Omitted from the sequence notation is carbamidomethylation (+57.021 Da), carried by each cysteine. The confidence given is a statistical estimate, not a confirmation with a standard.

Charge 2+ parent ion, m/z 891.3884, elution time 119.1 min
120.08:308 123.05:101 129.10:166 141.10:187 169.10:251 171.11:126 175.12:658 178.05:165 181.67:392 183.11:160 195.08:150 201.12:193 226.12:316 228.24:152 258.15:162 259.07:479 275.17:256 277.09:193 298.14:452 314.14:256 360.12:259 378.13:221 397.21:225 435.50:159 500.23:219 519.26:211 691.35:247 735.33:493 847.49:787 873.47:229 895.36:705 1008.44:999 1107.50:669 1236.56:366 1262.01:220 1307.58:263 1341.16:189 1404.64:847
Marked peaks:
- 175.12: y1
- 519.26: y4
- 735.33: y6
- 895.36: y7
- 1008.44: y8
- 1107.50: y9
- 1236.56: y10
- 1307.58: y11
- 1404.64: y12
- 277.09: b2
- 378.13: b3
- 259.07: b2-H2O
- 314.14: b3-CH4SO
- 360.12: b3-H2O
- 141.10: internal PA-CO
- 169.10: internal PA
- 298.14: internal PAE
Match: EM[+15.9949]TPAEVLCSESQER
Reliability: near certain
Modified residues: oxidation on M2
Theoretical neutral mass: 1780.7608 Da
Mass error: +0.8 ppm
Explained intensity: 60%
Bond coverage: 10 of 14
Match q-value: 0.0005
Taxon: Mycobacterium tuberculosis
Observed mass: 1780.762 Da

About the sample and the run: The sample comes from Mycobacterium tuberculosis H37Rv. Digested with trypsin. Instrument = Orbitrap Eclipse.